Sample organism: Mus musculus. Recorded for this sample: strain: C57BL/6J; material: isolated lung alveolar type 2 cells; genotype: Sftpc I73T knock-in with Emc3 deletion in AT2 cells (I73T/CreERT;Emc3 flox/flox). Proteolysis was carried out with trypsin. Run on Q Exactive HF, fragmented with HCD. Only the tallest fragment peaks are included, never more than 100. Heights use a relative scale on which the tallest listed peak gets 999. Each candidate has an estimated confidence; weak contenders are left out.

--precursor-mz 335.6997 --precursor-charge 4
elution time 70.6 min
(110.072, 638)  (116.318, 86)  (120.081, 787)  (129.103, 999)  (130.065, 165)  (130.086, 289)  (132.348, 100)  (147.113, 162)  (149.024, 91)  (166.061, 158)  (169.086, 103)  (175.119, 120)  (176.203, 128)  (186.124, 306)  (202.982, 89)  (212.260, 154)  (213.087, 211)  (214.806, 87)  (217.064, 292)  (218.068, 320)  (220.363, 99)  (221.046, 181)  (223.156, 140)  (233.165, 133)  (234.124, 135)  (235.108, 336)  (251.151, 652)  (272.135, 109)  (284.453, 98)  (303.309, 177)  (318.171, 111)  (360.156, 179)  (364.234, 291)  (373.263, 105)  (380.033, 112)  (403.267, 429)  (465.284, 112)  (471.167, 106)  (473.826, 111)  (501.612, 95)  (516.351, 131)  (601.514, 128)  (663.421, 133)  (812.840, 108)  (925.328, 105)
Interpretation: IHLTPDFLAGKK, probability 0.99
Modifications: none
Elemental formula: C63H102N16O16
Theoretical neutral mass: 1338.7660 Da
Precursor mass error: +2.8 ppm
Source protein: Calcium-activated chloride channel regulator 1 (Clca1, Q9D7Z6)
Location: 132-143
Observed mass: 1338.770 Da
Residues the ladder does not order: I1-H2, P5-D6, A9-K11
Annotated peaks: 129.103 (y1-H2O) | 120.081 (imm. F) | 251.151 (b2) | 110.072 (imm. H) | 403.267 (y4) | 364.234 (b3) | 130.086 (y1-NH3) | 360.156 (internal PDF) | 147.113 (y1) | 223.156 (a2) | 663.421 (y6) | 516.351 (y5) | 465.284 (b4)